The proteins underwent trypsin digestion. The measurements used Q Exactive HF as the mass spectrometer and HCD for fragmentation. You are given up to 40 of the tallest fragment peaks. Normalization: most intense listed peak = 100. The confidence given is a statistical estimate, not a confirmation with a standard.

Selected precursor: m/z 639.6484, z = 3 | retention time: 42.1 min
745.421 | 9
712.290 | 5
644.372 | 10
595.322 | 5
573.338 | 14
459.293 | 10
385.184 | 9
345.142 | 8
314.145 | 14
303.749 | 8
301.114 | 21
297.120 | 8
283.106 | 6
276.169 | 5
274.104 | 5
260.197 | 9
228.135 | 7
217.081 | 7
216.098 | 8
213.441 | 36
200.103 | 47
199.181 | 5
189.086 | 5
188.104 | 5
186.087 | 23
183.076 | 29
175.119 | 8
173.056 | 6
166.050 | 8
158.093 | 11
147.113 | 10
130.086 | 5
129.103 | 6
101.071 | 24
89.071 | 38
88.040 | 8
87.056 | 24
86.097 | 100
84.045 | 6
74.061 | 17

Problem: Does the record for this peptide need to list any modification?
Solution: No, nothing to report.

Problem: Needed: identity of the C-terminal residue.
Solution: K, lysine.

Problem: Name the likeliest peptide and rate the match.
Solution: AQNAGTDALNTDTANAQLK
Certainty: firm
Competing matches: none

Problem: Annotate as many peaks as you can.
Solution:
- imm L/I, 86.097
- b2, 200.103
- b2-NH3, 183.076
- imm Q, 101.071
- imm N, 87.056
- NA internal, 186.087
- y1++, 74.061
- y5, 573.338
- b3, 314.145
- NA-CO internal, 158.093
- y1, 147.113
- y4, 459.293
- y6, 644.372
- y7, 745.421
- y2, 260.197
- b4, 385.184
- NT internal, 216.098
- AGTD internal, 345.142
- imm D, 88.040
- b3-NH3, 297.120
- TD internal, 217.081
- LN internal, 228.135
- imm Q-NH3, 84.045
- y1-H2O, 129.103
- y1-NH3, 130.086
- b8-NH3, 712.290
- NT-CO internal, 188.104
- TD-CO internal, 189.086
- GTD internal, 274.104